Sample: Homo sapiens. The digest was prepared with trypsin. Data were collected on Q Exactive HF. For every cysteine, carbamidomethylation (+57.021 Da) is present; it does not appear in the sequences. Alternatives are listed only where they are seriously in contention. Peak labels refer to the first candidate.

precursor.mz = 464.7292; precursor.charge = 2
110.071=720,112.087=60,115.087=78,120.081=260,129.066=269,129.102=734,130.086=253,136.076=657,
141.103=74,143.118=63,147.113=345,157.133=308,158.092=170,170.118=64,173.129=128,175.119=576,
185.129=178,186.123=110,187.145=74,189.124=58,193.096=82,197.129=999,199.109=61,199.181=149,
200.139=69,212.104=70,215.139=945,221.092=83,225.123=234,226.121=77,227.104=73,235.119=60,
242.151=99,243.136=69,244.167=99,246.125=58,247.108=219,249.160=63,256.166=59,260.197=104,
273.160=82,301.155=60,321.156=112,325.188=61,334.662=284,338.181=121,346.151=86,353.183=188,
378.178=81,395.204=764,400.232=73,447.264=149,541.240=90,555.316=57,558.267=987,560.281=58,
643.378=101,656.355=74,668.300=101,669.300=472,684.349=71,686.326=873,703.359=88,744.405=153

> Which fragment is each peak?
* 112.087 = R-NH3 immonium
* 136.076 = Y immonium
* 158.092 = y1-NH3
* 175.119 = y1
* 193.096 = YG-CO internal
* 215.139 = a2
* 221.092 = YG internal
* 225.123 = b2-H2O
* 242.151 = IQ internal
* 243.136 = b2
* 321.156 = y2-NH3
* 338.181 = y2
* 353.183 = b3-H2O
* 378.178 = y3-NH3
* 395.204 = y3
* 541.240 = y4-NH3
* 558.267 = y4
* 669.300 = y5-NH3
* 686.326 = y5

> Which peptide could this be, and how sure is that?
EIQYGYR
Confidence: 99%

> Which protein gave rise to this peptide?
Chondroitin sulfate synthase 1 (CHSY1, Q86X52), residues 431 to 437; the same sequence is also encoded elsewhere (other genes: 1).

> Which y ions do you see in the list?
y1, y2, y3, y4 and y5.

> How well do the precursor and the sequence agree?
The computed m/z is 464.7298; the error is therefore -1.3 ppm.

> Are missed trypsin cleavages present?
Missed cleavages: none.